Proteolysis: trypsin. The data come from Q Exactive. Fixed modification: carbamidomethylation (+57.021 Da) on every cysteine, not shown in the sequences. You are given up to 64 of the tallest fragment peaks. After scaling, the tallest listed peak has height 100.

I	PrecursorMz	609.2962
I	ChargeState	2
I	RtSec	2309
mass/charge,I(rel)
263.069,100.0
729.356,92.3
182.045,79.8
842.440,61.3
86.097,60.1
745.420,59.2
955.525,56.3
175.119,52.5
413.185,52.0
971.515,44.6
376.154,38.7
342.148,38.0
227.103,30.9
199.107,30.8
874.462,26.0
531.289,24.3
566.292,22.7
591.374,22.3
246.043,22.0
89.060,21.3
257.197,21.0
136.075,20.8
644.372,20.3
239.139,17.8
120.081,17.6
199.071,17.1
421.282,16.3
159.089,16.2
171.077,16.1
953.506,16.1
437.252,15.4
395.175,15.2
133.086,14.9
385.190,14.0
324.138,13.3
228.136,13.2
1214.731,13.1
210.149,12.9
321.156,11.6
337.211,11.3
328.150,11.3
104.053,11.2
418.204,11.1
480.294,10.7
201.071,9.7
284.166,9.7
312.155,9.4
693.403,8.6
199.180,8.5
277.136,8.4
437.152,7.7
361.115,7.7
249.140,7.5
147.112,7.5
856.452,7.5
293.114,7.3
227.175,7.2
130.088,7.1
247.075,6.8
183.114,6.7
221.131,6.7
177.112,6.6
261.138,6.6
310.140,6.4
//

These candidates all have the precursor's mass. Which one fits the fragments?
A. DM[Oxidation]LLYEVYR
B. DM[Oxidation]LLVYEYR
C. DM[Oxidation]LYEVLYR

A fits best. Count of matched b and y ions: 8 for A, 6 for B and 5 for C.

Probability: 0.99
Interpreted peaks:
- imm. L/I, 86.10
- imm. M, 104.05
- imm. Y, 136.08
- y1, 175.12
- b2-CH4SO, 199.07
- b2, 263.07
- b3-CH4SO, 312.16
- y2-NH3, 321.16
- b3, 376.15
- y3, 437.25
- y4, 566.29
- y5, 729.36
- y6, 842.44
- y7, 955.53